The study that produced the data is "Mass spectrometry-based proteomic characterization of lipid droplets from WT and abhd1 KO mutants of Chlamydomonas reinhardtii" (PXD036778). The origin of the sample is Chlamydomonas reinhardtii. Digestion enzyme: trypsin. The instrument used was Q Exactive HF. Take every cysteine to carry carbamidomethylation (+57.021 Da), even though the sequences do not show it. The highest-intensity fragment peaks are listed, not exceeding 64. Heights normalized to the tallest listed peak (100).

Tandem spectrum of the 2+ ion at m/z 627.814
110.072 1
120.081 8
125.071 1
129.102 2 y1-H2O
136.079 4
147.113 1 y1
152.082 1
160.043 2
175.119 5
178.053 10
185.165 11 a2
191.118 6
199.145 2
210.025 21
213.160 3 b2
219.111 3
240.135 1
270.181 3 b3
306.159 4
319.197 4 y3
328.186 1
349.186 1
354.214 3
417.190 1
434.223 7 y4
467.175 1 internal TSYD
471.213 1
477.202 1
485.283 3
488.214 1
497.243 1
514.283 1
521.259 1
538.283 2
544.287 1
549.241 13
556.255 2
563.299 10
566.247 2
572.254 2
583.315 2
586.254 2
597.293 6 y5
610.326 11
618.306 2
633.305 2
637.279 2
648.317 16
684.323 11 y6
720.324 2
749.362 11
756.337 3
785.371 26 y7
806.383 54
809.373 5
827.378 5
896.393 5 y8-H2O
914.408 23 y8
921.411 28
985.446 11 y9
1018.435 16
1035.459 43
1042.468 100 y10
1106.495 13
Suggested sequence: VLGAETSYDTAK
Assignment confidence: 99%
Could also be: none found
Calculated mass: 1253.6139 Da; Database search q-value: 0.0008; Protein: Uncharacterized protein (CHLRE_05g241950v5, A8I528); Observed mass: 1253.613 Da